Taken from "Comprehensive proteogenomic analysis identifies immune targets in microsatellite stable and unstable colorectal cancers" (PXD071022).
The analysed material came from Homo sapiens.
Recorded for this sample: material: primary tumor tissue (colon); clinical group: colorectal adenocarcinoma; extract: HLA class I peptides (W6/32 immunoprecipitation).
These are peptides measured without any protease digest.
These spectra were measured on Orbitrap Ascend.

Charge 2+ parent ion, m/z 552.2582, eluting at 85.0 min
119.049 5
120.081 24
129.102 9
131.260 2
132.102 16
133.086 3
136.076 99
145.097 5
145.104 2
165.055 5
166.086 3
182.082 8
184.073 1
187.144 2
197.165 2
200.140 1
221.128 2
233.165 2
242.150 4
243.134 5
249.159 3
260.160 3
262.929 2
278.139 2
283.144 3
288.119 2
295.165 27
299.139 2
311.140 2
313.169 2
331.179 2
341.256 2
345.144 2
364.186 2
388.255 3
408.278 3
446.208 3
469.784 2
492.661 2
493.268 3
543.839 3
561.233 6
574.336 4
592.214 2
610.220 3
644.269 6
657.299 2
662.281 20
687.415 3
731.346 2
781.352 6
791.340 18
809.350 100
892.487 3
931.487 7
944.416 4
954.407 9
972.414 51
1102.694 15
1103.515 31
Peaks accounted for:
* 132.10 = y1
* 295.17 = y2
* 200.14 = b2
* 331.18 = b3
* 446.21 = b4
* 561.23 = b5
* 662.28 = b6
* 809.35 = b7
* 972.41 = b8
* 313.17 = b3-H2O
* 644.27 = b6-H2O
* 791.34 = b7-H2O
* 954.41 = b8-H2O
* 781.35 = a7
* 944.42 = a8
* 1103.52 = precursor
* 283.14 = internal-FY-CO
* 311.14 = internal-FY
* 120.08 = imm F
* 136.08 = imm Y
What it could be:
#1 KAMDDTFYL	very strong, 99%
Modifications: none
Theoretical neutral mass: 1102.5005 Da
Precursor mass error: +1.2 ppm
Explained intensity: 76%
Bonds covered: 7 of 8
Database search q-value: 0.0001
Neutral mass: 1102.502 Da
Residues the ladder does not order: K1-A2